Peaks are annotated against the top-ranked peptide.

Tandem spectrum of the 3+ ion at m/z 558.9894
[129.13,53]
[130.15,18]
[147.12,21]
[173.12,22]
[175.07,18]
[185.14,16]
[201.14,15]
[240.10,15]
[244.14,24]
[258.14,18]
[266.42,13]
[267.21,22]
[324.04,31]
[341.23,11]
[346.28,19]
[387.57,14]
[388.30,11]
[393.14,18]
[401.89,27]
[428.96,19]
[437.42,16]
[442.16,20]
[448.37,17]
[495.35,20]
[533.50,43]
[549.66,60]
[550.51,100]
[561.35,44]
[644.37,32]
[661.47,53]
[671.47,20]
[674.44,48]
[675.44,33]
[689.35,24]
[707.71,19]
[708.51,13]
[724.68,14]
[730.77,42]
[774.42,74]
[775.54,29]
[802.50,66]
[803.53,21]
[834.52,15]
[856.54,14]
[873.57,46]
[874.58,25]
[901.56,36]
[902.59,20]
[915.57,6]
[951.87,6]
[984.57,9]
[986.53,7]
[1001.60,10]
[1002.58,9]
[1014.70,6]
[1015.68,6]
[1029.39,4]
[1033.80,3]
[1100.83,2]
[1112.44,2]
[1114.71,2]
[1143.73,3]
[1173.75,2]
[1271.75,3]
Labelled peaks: 147.12 = y1 +K, 533.50 = y4 +EKE, 267.21 = y4 2+, 661.47 = y5 +Q, 774.42 = y6 +I, 387.57 = y6 2+, 873.57 = y7 +V, 437.42 = y7 2+, 1001.60 = y8 +Q, 1114.71 = y9 +L, 448.37 = b3 +YRQ, 561.35 = b4 +L, 674.44 = b5 +L, 802.50 = b6 +Q, 401.89 = b6 2+, 901.56 = b7 +V, 1014.70 = b8 +I, 1271.75 = b10 +QE, 129.13 = y1-H2O, 258.14 = y2-H2O, 644.37 = y5-NH3, 856.54 = y7-NH3, 984.57 = y8-NH3, 775.54 = y6 iso1, 803.53 = b6 iso1, 874.58 = y7 iso1, 902.59 = b7 iso1
Top candidate: YRQLLQVIQEKEK
Certainty: 99%
Other candidates: n/a
PTMs: none; Formula: C75H127N21O22; Mass error: -0.1 ppm; Bond coverage: 9 of 12; Taxon: Homo sapiens

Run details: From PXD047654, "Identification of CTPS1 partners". The origin of the sample is Homo sapiens. Sample conditions: strain: HEK293T; material: cells; extract: GFP-Trap immunoprecipitate, on-bead tryptic digest. Digestion: trypsin. The mass spectrometer used was Orbitrap Fusion, with HCD as the fragmentation method. Fragment masses are of low resolution, good to about 0.5 m/z.